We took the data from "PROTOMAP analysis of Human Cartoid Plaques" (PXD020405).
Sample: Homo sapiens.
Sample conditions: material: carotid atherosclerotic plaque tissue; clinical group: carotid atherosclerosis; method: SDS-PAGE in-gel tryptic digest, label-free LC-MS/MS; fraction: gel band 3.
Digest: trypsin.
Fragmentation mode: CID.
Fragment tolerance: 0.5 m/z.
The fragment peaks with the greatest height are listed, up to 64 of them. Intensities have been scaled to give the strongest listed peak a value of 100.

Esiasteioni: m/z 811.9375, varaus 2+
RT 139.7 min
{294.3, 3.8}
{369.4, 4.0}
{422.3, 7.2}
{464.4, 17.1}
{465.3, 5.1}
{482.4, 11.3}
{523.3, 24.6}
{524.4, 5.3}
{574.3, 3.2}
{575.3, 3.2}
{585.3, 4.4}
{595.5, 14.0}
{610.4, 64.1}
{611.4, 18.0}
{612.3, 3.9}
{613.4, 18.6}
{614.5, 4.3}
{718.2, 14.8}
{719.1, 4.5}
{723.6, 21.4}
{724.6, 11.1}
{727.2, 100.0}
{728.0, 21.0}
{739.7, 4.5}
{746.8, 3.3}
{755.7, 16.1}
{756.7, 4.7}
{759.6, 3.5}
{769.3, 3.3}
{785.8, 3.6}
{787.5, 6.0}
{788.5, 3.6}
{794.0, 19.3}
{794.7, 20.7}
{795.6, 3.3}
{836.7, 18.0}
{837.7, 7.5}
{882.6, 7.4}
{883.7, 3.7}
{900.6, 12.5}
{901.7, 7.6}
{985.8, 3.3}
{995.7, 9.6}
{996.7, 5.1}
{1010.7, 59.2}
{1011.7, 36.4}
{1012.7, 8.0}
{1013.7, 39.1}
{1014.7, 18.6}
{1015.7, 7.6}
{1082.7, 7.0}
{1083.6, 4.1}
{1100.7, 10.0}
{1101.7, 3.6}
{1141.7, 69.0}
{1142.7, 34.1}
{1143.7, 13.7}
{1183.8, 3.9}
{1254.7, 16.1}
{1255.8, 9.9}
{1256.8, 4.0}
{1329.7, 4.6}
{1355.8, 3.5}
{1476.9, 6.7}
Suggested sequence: LGPTLMC(+71.04)LLSTQFK (confidence 90%)
Modified residues: propionamide on C7; Backbone bonds with an ion: 13 of 13; Taxon: Homo sapiens
Marked peaks: y2 (294.3), b4 (369.4), y3 (422.3), b5-18 (464.4), b5-18 M+1 (465.3), b5 (482.4), y4 (523.3), y4 M+1 (524.4), b6-18 (595.5), y5 (610.4), y5 M+1 (611.4), b6 (613.4), b6 M+1 (614.5), y12-18^2+ (718.2), y6 (723.6), y6 M+1 (724.6), y12^2+ (727.2), y13^2+ (755.7), a7 (759.6), b7 (787.5), b7 M+1 (788.5), y7 (836.7), y7 M+1 (837.7), b8-18 (882.6), b8-18 M+1 (883.7), b8 (900.6), b8 M+1 (901.7), b9-18 (995.7), b9-18 M+1 (996.7), y8 (1010.7), y8 M+1 (1011.7), b9 (1013.7), b9 M+1 (1014.7), b10-18 (1082.7), b10-18 M+1 (1083.6), b10 (1100.7), b10 M+1 (1101.7), y9 (1141.7), y9 M+1 (1142.7), b11-18 (1183.8), y10 (1254.7), y10 M+1 (1255.8), b12 (1329.7), y11 (1355.8), b13 (1476.9)